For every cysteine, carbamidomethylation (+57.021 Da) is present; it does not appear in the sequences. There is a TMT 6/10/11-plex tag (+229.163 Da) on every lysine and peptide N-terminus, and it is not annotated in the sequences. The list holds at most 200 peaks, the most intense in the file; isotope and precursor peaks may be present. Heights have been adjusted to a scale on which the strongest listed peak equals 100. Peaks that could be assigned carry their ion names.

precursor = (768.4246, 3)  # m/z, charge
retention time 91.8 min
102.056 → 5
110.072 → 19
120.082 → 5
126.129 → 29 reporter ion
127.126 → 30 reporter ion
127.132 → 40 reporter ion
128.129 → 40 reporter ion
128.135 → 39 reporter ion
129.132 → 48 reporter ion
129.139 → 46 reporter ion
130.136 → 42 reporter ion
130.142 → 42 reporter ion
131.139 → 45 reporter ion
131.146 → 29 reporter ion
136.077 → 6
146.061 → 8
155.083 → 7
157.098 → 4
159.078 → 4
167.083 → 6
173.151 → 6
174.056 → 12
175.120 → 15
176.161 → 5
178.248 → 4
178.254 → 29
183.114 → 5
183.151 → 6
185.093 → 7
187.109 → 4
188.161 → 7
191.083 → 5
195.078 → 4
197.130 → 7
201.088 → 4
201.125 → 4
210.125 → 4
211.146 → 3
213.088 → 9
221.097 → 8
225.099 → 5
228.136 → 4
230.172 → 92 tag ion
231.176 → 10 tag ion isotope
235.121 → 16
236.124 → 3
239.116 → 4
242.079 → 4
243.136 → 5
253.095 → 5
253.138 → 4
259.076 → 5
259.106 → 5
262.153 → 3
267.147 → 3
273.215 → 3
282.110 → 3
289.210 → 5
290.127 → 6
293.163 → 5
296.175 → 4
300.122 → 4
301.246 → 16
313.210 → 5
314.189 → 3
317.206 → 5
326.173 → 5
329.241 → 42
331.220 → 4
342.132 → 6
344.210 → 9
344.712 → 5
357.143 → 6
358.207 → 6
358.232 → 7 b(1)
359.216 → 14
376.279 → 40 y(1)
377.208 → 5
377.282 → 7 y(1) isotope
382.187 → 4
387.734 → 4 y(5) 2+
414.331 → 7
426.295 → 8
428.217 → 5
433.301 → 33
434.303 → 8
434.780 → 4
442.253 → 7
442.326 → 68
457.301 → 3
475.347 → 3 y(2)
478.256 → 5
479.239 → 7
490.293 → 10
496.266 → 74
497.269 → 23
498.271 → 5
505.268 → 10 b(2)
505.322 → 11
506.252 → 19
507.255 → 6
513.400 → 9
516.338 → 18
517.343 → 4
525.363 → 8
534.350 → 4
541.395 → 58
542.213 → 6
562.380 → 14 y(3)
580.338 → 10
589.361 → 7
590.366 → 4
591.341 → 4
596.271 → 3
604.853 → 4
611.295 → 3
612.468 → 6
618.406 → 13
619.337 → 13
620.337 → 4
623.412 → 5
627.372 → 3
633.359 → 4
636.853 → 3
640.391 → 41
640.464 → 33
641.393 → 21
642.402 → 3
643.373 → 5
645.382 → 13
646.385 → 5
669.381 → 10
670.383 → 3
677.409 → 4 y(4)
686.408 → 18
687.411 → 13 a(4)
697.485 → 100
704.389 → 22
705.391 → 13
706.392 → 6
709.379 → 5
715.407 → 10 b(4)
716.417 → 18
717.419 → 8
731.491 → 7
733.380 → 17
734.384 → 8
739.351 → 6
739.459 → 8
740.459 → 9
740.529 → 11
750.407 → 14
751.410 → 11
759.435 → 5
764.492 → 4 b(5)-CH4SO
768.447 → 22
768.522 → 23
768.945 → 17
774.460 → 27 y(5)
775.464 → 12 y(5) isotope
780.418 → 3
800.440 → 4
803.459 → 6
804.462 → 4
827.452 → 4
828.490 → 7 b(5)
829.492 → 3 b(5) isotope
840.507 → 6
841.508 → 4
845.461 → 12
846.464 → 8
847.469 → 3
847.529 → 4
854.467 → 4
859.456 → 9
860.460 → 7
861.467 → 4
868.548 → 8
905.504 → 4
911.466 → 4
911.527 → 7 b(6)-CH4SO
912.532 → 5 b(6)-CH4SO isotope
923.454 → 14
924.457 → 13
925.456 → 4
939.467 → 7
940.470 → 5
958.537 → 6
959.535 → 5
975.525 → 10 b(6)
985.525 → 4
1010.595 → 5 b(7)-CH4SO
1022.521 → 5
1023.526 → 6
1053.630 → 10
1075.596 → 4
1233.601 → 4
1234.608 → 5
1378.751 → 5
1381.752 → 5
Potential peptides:
1) QM(ox)PIIM(ox)VPSDGVPDSVK | 0.90
Modifications: oxidation on M2 and oxidation on M6 | Calculated monoisotopic mass: 2302.2318 Da | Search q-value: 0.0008 | Species: Desulfitobacterium hafniense | Observed mass: 2302.252 Da

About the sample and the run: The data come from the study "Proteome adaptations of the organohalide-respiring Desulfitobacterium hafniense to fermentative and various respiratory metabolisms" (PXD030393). Taxonomy: Desulfitobacterium hafniense DCB-2. The sample: strain: DCB-2; material: cells; extract: OFF-Gel peptide fraction; fraction: 01. The digesting enzyme was trypsin. The spectra come from Orbitrap Fusion Lumos, and fragmentation was by HCD.